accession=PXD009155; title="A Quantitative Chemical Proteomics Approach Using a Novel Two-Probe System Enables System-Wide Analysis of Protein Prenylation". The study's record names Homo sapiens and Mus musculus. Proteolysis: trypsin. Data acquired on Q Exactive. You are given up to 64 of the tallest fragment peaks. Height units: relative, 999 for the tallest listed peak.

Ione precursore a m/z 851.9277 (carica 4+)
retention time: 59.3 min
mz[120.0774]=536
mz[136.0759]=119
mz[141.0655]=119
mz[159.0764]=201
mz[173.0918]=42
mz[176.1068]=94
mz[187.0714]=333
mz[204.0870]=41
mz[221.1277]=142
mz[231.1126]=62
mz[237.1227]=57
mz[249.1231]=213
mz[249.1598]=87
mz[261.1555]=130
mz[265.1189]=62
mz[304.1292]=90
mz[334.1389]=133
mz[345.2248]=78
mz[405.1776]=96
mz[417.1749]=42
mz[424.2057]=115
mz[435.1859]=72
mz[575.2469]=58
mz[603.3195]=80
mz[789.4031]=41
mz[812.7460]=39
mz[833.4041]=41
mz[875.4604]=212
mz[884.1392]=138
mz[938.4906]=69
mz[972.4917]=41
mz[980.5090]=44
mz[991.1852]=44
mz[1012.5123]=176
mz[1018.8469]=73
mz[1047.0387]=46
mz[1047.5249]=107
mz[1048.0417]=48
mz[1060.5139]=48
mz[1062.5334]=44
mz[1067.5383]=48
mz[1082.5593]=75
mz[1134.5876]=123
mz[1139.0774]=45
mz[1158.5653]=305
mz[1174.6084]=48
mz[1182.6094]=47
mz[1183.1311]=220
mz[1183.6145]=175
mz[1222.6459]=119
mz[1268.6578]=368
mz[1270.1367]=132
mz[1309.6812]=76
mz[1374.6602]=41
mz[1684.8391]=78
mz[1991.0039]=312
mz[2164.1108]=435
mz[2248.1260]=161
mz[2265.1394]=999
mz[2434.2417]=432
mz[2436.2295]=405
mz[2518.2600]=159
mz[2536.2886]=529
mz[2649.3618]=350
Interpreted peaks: 261.16 -> y2 | 875.46 -> y8 | 1012.51 -> y9 | 1222.65 -> y11 | 1309.68 -> y12 | 1047.04 -> y19(2+) | 2164.11 -> y20 | 1082.56 -> y20(2+) | 2265.14 -> y21 | 1182.61 -> y22(2+) | 2536.29 -> y24 | 1268.66 -> y24(2+) | 2649.36 -> y25 | 187.07 -> b2 | 334.14 -> b3 | 435.19 -> b4 | 603.32 -> y11-NH3(2+) | 2248.13 -> y21-NH3 | 2518.26 -> y24-H2O | 417.17 -> b4-H2O | 575.25 -> b6-H2O | 159.08 -> a2 | 173.09 -> internal TA | 221.13 -> internal FT-CO | 231.11 -> internal FT-H2O | 237.12 -> internal TY-CO | 249.12 -> internal FT | 265.12 -> internal TY | 136.08 -> immonium Y
Leading candidate: GEFTGTYITAVTATS(-h2o)NEIKESPLHGTQNTINK
Match probability: 10%
Next best: GEFTGTYITAVTATSNEIKE(-h2o)SPLHGTQNTINK (prob. 10%); GEFTGTYITAVTATSNE(-h2o)IKESPLHGTQNTINK (prob. 10%); GEFTGTYITAVTAT(-h2o)SNEIKESPLHGTQNTINK (prob. 5%)
The site of the modification is ambiguous.